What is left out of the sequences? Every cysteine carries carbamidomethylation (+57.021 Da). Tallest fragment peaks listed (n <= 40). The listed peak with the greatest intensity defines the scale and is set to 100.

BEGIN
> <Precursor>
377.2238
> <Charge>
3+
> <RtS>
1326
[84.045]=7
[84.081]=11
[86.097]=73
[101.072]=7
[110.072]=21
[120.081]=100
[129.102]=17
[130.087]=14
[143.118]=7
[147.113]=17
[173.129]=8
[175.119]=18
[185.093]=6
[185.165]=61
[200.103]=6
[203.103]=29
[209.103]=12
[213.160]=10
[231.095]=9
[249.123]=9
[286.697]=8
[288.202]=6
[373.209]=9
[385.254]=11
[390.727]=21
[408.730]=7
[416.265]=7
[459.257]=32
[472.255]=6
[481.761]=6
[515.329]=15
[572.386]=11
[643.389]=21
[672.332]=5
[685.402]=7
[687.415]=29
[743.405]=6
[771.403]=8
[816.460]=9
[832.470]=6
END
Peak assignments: 147.113 (y1+), 572.386 (y5+), 286.697 (y5++), 687.415 (y6+), 816.460 (y7+), 408.730 (y7++), 459.257 (y8++), 213.160 (b2+), 771.403 (b7+), 129.102 (y1-H2O+), 130.087 (y1-NH3+), 185.165 (a2+), 743.405 (a7+), 84.045 (imm. E-H2O), 84.081 (imm. K-NH3), 86.097 (imm. L/I)
Match: LVTEDGRLVK
Probability correct: 99%
Modified residues: none
Molecular formula: C49H88N14O16
Mass error: -0.6 ppm
Explained intensity: 48%
Bonds covered: 6 of 9
Source protein: Cytochrome bc1 complex Rieske iron-sulfur subunit (qcrA, Q0RFJ3)
Position in protein: 260-269
Organism: Frankia alni
Precursor neutral mass: 1128.650 Da
Order not fixed by the main ion series: L1-V2, G6-R7, L8-V9

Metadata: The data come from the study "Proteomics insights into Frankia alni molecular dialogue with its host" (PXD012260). Sample: Frankia alni ACN14a. Sample details: strain: ACN14a. Peptides were produced with trypsin as the protease. These spectra were measured on Q Exactive.